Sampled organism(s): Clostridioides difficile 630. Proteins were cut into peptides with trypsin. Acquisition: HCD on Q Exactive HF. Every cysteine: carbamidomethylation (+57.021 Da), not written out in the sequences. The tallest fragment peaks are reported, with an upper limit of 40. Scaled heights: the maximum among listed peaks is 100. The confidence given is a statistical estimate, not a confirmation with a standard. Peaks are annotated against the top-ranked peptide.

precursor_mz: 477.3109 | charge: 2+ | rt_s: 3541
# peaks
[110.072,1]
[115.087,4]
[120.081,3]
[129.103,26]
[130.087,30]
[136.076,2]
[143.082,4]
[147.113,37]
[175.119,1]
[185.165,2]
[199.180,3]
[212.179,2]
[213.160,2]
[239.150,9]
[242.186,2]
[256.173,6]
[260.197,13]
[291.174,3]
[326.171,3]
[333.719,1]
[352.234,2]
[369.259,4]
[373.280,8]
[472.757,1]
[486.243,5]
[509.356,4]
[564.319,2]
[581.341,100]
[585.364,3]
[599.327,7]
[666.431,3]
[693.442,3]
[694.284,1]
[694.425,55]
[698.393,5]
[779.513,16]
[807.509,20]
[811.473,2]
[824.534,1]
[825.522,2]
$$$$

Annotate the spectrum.
y1 +K = 147.113 | y2 +L = 260.197 | y3 +I = 373.280 | y5 +PD = 585.364 | b3 +VRI = 369.259 | b5 +PD = 581.341 | b5++ = 291.174 | b6 +I = 694.425 | b7 +L = 807.509 | y1-H2O = 129.103 | y1-NH3 = 130.087 | y2-H2O = 242.186 | b2-NH3 = 239.150 | b3-NH3 = 352.234 | b5-NH3 = 564.319 | a6 = 666.431 | a7 = 779.513 | internal-IPD = 326.171

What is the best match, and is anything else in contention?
{"VRIPDILK": 0.99}

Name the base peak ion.
m/z 581.341 is b5: the first 5 residues (VRIPD), charge 1+.

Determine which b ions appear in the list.
b3, b5, b6 and b7.

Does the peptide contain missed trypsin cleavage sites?
Number missed: 1, directly after R2.